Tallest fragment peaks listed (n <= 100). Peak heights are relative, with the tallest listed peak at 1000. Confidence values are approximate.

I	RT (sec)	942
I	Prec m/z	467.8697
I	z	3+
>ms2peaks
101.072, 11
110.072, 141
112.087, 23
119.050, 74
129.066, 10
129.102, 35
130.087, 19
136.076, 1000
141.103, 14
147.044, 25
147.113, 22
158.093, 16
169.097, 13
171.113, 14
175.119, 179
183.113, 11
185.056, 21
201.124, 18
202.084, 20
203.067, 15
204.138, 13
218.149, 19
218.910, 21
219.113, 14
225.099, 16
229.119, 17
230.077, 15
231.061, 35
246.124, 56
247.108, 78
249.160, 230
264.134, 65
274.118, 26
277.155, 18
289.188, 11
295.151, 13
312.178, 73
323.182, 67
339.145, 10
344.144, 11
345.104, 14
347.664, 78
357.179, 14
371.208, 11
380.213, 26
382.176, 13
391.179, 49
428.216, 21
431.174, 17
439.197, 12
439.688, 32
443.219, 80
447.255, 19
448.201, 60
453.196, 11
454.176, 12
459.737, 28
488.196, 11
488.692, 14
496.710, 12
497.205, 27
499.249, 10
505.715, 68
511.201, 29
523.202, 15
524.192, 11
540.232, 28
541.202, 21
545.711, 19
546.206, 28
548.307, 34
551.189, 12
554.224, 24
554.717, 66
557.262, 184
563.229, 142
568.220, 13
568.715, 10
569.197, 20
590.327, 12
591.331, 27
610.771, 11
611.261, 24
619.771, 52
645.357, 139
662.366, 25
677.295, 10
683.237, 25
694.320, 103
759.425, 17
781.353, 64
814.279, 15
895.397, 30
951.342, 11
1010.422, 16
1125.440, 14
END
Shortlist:
  YLDDNSHNMHR (confidence 0.99)
Error: -1.3 ppm; Observed mass: 1400.587 Da
Peak assignments: 175.119 y1 +R | 312.178 y2 +H | 443.219 y3 +M | 557.262 y4 +N | 694.320 y5 +H | 347.664 y5^2 | 781.353 y6 +S | 391.179 y6^2 | 895.397 y7 +N | 448.201 y7^2 | 1010.422 y8 +D | 505.715 y8^2 | 1125.440 y9 +D | 563.229 y9^2 | 619.771 y10^2 +L | 277.155 b2 +YL | 545.711 b9^2 | 158.093 y1-NH3 | 295.151 y2-NH3 | 540.232 y4-NH3 | 677.295 y5-NH3 | 382.176 y6-H2O^2 | 439.197 y7-H2O^2 | 439.688 y7-NH3^2 | 496.710 y8-H2O^2 | 497.205 y8-NH3^2 | 554.224 y9-H2O^2 | 554.717 y9-NH3^2 | 610.771 y10-H2O^2 | 611.261 y10-NH3^2 | 249.160 a2 | 201.124 int(LD-CO) | 202.084 int(NS) | 203.067 int(DD-CO) | 225.099 int(SH) | 229.119 int(LD) | 230.077 int(DN) | 231.061 int(DD) | 344.144 int(LDD) | 345.104 int(DDN) | 110.072 imm H | 112.087 imm R-NH3 | 136.076 imm Y

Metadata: The digestion used trypsin. MS used: Q Exactive.